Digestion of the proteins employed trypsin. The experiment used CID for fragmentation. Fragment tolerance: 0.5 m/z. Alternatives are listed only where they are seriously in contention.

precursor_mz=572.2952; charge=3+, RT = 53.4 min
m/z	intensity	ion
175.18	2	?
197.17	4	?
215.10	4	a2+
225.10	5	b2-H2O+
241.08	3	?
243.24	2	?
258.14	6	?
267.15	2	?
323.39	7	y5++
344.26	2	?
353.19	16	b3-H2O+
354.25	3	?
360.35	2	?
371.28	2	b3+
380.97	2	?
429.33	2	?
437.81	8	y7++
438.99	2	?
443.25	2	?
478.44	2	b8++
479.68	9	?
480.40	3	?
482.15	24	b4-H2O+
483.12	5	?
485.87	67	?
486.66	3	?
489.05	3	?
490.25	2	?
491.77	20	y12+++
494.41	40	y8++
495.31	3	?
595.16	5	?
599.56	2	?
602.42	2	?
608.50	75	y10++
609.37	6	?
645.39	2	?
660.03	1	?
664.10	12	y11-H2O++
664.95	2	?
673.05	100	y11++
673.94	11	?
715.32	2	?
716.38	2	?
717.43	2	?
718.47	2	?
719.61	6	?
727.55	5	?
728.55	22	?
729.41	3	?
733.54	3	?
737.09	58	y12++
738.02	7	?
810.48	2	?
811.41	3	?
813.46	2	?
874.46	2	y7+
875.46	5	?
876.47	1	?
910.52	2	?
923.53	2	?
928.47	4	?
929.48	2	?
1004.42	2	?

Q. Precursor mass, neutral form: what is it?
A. 1713.864 Da, the result of (m/z minus 1.00728) times 3.

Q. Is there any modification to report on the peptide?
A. Modifications to report: none.

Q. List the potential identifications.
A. EIQEIDLNDREGKR
Est. probability: 99%

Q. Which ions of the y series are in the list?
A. y5, y7, y8, y10, y11 and y12.

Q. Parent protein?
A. Uncharacterized protein (Bd1184, Q6MNQ6, Bdellovibrio bacteriovorus), residues 164 to 177.

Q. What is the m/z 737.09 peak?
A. m/z 737.09 corresponds to y12++, i.e. the last 12 residues (QEIDLNDREGKR), charge 2+.